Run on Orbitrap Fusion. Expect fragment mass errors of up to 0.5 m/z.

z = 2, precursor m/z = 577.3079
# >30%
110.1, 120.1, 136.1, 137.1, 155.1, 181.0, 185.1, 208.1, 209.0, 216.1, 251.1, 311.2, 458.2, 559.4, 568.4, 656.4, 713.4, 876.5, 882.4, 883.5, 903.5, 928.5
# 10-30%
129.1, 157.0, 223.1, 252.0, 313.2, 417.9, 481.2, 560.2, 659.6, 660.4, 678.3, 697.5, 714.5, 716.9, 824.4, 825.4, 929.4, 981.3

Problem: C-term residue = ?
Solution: Lysine, symbol K.

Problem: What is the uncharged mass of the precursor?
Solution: 1152.601 Da = 2 × (m/z − 1.00728).

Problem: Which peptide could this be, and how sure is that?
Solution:
- QPSQGPTFGVK(+8.01) - 0.99

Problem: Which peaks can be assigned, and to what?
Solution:
* 568.4 = precursor-H2O^2
* 713.4 = y7
* 155.1 = y1
* 137.1 = y1-H2O
* 209.0 = b2-NH3
* 882.4 = b9-H2O
* 120.1 = imm(F)
* 928.5 = y9
* 559.4 = y5
* 656.4 = y6
* 208.1 = b2-H2O
* 458.2 = y4
* 311.2 = y3
* 883.5 = b9-H2O+i
* 714.5 = y7+i
* 824.4 = y8-NH3
* 929.4 = y9+i
* 678.3 = b7-H2O
* 481.2 = b5-NH3
* 313.2 = b3

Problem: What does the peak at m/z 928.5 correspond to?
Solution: m/z 928.5 is assigned as y9, that is, the last 9 residues (SQGPTFGVK), charge 1+.